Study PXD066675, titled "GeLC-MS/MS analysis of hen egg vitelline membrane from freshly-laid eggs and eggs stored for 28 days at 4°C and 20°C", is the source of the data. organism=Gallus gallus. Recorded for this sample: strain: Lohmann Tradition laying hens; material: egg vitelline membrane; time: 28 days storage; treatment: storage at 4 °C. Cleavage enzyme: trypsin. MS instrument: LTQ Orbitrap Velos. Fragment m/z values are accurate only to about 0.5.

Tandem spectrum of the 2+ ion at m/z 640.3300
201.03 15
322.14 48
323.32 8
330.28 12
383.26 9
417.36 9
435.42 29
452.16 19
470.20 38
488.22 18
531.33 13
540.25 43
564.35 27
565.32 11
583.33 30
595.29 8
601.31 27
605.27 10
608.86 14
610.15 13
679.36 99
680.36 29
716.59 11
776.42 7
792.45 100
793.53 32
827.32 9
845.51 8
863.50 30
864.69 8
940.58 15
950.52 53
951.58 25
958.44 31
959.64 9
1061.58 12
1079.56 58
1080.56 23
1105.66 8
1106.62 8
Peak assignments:
* 322.14 = y(2)
* 435.42 = y(3)
* 564.35 = y(4)
* 679.36 = y(5)
* 792.45 = y(6)
* 863.50 = y(7)
* 950.52 = y(8)
* 1079.56 = y(9)
* 540.25 = y(9)²⁺
* 201.03 = b(2)
* 330.28 = b(3)
* 488.22 = b(5)
* 601.31 = b(6)
* 958.44 = b(9)
* 1105.66 = b(10)
* 1061.58 = y(9)-H2O
* 531.33 = y(9)-H2O²⁺
* 470.20 = b(5)-H2O
* 583.33 = b(6)-H2O
* 827.32 = b(8)-H2O
* 940.58 = b(9)-H2O
* 417.36 = b(4) or y(3)-H2O
* 845.51 = y(7)-H2O or b(8)
* 565.32 = y(4) M+1
* 680.36 = y(5) M+1
* 793.53 = y(6) M+1
* 864.69 = y(7) M+1
* 951.58 = y(8) M+1
* 959.64 = b(9) M+1
* 1080.56 = y(9) M+1
Suggested sequence: SIESALDELFR
Estimated confidence: 99%
PTMs: none
Calculated monoisotopic mass: 1278.6456 Da
Error: -0.1 ppm
Intensity explained: 89%
Backbone bonds with an ion: 9 of 10
Species: Gallus gallus
Measured neutral mass: 1278.645 Da
Residues whose order the peaks leave open: S1-I2